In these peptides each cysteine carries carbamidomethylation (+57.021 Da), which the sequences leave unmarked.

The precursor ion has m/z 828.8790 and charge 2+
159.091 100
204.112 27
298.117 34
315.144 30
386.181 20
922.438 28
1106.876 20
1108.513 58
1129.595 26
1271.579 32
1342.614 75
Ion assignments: 922.438 = y7, 1108.513 = y8, 1271.579 = y9, 1342.614 = y10, 315.144 = b2, 386.181 = b3, 298.117 = b2-17, 159.091 = imm. W
Best hit: WQAYWEQNQTFR (fairly high)
PTMs: none
Molecular formula: C77H101N21O21
Explained intensity: 84%
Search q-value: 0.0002
Protein match: leucine--tRNA ligase (CHLRE_13g578451v5, A0A2K3D070)
Measured neutral mass: 1655.743 Da

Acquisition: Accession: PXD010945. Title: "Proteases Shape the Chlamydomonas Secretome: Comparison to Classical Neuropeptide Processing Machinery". Taxon: Chlamydomonas reinhardtii. Experimental condition: material: soluble secretome of mating gametes; extract: SDS-PAGE gel slice, tryptic digest. Enzymatic digestion was performed using trypsin. Instrument = Orbitrap Fusion.